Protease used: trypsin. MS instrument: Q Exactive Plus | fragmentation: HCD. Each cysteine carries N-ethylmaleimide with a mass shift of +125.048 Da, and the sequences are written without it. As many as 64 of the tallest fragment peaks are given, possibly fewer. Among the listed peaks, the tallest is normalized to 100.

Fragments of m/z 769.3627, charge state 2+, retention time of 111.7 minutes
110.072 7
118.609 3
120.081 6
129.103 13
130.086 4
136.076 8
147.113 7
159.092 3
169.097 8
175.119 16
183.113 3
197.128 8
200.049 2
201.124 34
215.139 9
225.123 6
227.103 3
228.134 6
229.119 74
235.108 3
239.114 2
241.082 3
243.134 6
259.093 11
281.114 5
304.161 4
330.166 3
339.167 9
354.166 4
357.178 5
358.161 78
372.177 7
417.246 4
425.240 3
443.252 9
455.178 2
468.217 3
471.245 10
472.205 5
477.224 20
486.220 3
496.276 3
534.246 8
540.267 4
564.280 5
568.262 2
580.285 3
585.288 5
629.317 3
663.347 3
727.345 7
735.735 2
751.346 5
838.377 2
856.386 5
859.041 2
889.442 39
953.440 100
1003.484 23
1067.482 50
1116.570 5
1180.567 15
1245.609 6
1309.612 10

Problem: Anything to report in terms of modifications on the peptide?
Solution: Yes, modified as follows: oxidation on M9.

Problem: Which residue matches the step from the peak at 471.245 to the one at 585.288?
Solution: Observed difference: 114.043. Matching residue: asparagine (N). Residue mass: 114.043.

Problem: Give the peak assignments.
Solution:
mz,ion
175.119,y1+ +R
304.161,y2+ +E
417.246,y3+ +L
564.280,y4+ +M[Oxidation]
727.345,y5+ +Y
856.386,y6+ +E
953.440,y7+ +P
477.224,y7++
1067.482,y8+ +N
534.246,y8++
1180.567,y9+ +I
1309.612,y10+ +E
229.119,b2+ +VE
358.161,b3+ +E
471.245,b4+ +I
585.288,b5+ +N
663.347,y5-CH4SO+
838.377,y6-H2O+
889.442,y7-CH4SO+
468.217,y7-H2O++
1003.484,y8-CH4SO+
1116.570,y9-CH4SO+
1245.609,y10-CH4SO+
568.262,b5-NH3+
201.124,a2+
330.166,a3+
443.252,a4+
215.139,EI-CO internal
225.123,EI-H2O internal
227.103,PE internal
228.134,IN internal
241.082,EE-H2O internal
243.134,EI internal
259.093,EE internal
339.167,EIN-H2O internal
354.166,EEI-H2O internal
357.178,EIN internal
372.177,EEI internal
486.220,EEIN internal
136.076,Y immonium

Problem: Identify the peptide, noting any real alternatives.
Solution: VEEINPEYM[Oxidation]LER
Probability: 0.99
Next best: none found

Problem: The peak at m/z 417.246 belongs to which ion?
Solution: The peak at m/z 417.246 is the ion y3+, which here means the last 3 residues (LER), charge 1+.

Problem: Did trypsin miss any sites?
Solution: It has none.

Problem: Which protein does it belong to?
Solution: RNA helicase (Mtr4, Q9Y134), residues 592 to 603.